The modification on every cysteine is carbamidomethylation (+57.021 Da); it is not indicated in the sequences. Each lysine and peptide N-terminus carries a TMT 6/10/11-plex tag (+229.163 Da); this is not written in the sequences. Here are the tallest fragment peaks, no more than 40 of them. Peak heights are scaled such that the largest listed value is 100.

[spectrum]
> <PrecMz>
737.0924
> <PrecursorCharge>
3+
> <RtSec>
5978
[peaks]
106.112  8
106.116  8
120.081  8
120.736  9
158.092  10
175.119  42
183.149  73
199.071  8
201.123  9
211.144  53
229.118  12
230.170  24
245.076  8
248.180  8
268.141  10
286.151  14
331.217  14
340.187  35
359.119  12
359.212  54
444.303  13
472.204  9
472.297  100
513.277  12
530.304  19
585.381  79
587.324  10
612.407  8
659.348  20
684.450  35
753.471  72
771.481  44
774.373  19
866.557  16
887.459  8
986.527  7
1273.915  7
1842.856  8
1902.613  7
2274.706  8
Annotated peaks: 472.297: b2, 585.381: b3, 183.149: internal IP-CO, 753.471: b5-H2O, 359.212: b1, 211.144: internal IP, 771.481: b5, 175.119: y1, 684.450: b4, 340.187: internal PLE, 230.170: whole tag, 659.348: y5, 774.373: y6, 530.304: y4, 866.557: b6-H2O, 286.151: y2-NH3, 331.217: a1, 444.303: a2, 229.118: internal EV, 359.119: internal DEN, 513.277: y4-NH3, 158.092: y1-NH3, 201.123: internal SI, 472.204: internal LDEN, 245.076: internal DE, 887.459: y7, 986.527: y8
Shortlist: {"EIIVSIPLEVLDENLQR": "99%"}
Mods: only the fixed ones; Chemical formula: C96[13C]4H170N23[15N]O31; Monoisotopic mass: 2208.2568 Da; Error: -0.7 ppm; Backbone bonds with an ion: 11 of 16; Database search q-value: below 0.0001; Neutral mass: 2208.255 Da; Residues the ladder does not order: I6-E9, N14-Q16

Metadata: The sample was sourced from Drosophila melanogaster. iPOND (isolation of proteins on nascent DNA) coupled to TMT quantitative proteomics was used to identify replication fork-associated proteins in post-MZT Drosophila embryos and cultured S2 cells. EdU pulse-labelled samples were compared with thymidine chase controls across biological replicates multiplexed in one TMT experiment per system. EdU pulse (about 10 min) or thymidine chase (30 min), formaldehyde fixation, click biotinylation, streptavidin capture; trypsin digestion, TMT10plex labelling, MudPIT LC-MS/MS on Exploris 480 (embryos) or Q Exactive HF (S2 cells), Proteome Discoverer search results. Sample conditions: material: whole embryos; time: 3-5 h after egg laying (post-MZT); extract: iPOND streptavidin pull-down of EdU-labelled nascent chromatin; multiplexed conditions: EdU pulse and thymidine chase replicates. Protease: trypsin. Fragmentation | HCD.